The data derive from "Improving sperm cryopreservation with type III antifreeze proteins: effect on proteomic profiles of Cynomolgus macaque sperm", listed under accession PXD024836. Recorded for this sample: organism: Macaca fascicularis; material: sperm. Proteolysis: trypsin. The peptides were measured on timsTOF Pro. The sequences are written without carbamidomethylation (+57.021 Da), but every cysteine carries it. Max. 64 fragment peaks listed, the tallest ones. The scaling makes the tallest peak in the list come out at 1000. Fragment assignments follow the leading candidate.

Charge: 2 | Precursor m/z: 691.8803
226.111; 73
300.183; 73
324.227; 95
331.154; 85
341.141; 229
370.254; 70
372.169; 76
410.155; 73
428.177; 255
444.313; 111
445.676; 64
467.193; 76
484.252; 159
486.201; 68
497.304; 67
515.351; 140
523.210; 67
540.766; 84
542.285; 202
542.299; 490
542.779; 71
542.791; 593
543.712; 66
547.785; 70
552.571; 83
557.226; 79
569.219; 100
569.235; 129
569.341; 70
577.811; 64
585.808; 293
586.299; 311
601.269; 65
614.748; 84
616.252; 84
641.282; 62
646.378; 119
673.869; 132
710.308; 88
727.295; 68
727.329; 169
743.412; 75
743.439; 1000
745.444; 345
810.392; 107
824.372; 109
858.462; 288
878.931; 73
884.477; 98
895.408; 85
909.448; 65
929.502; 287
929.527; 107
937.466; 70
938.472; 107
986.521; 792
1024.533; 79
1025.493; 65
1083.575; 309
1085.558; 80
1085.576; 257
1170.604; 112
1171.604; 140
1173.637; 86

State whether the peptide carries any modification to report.
Negative.

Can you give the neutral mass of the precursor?
1381.746 Da, obtained as 2 × (m/z − 1.00728).

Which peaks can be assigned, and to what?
[(341.141, "int(PGAD)"), (444.313, "y4"), (484.252, "int(PMAAL)"), (515.351, "y5"), (542.285, "y11²⁺"), (569.235, "int(PGADPM)"), (585.808, "y12²⁺"), (743.439, "y7"), (858.462, "y8"), (929.502, "y9"), (986.521, "y10"), (1083.575, "y11"), (1170.604, "y12"), (1171.604, "y12 M+1")]

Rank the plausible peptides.
VLSPGADPMAALLK (very strong)

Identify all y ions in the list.
y4, y5, y7, y8, y9, y10, y11 and y12.

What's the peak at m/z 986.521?
Peak at m/z 986.521, assigned y10: the last 10 residues (GADPMAALLK), charge 1+.

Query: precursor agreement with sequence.
The calculated m/z comes out at 691.8892, for an error of -12.9 ppm.

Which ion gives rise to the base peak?
The peak at m/z 743.439 belongs to y7, i.e. the last 7 residues (PMAALLK), charge 1+.